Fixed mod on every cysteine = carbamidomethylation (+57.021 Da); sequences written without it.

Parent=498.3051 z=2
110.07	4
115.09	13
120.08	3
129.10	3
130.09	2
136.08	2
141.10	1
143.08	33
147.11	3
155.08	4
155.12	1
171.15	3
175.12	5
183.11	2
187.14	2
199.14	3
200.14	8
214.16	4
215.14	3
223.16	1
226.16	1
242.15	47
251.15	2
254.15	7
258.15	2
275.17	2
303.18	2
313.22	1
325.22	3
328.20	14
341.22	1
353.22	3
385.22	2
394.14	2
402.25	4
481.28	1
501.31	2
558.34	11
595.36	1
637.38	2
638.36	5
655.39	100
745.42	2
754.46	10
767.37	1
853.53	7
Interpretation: [+43.0058]-VVVPGVVGAR (99%)
Chemical formula: C44H78N14O12
Bond coverage: 8 of 9
Species: Homo sapiens
Neutral mass: 994.596 Da
Residues the ladder does not order: G8-A9
Interpreted peaks:
115.09: a_1
143.08: b_1
155.08: internal-PG
171.15: internal-VV-CO
175.12: y_1
199.14: internal-VV
214.16: a_2
242.15: b_2
254.15: internal-VPG
303.18: y_3
313.22: a_3
328.20: y_7^2
341.22: b_3
353.22: internal-VVPG
385.22: y_4-NH3
402.25: y_4
481.28: internal-PGVVGA
501.31: y_5
558.34: y_6
638.36: y_7-NH3
655.39: y_7
754.46: y_8
853.53: y_9

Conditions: The sample was sourced from Homo sapiens. The digesting enzyme was trypsin. Fragmentation type: HCD.